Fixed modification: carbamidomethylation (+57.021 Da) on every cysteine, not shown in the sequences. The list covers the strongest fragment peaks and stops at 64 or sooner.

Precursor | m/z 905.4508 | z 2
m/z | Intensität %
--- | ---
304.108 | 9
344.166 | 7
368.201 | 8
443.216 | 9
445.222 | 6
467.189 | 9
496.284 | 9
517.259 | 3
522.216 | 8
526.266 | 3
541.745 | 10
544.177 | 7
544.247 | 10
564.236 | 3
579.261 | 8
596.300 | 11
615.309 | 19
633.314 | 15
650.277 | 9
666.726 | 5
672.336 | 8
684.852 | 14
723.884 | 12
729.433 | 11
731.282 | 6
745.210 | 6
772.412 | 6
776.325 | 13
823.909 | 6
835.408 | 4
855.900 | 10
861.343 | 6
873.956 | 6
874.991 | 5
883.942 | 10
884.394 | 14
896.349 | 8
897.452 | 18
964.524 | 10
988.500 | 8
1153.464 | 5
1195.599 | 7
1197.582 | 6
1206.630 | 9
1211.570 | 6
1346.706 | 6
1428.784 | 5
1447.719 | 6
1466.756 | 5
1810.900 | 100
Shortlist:
1) VPM(+15.99)TVAGYQTLDEELK: 90%
Molecular formula: C79H128N18O28S
Calculated monoisotopic mass: 1808.8866 Da
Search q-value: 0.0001
Source protein: Transcription elongation factor GreA (greA, B8H1V7)
Protein's organism: Caulobacter vibrioides
Order taken from the database: P2-M3, V5-A6, Q9-L11, D12-K16
Annotation:
344.166 → b3
445.222 → b4
526.266 → b5-H2O
615.309 → b6
633.314 → y5
672.336 → b7
835.408 → b8
855.900 → y15^2
1195.599 → y10
1466.756 → y13

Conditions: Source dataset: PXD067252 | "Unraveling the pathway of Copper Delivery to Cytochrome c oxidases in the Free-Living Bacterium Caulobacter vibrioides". Origin (species): Caulobacter vibrioides NA1000. Conditions of this sample: strain: NA1000; material: whole cells. Peptides were produced with trypsin as the protease. Instrument used: timsTOF Pro.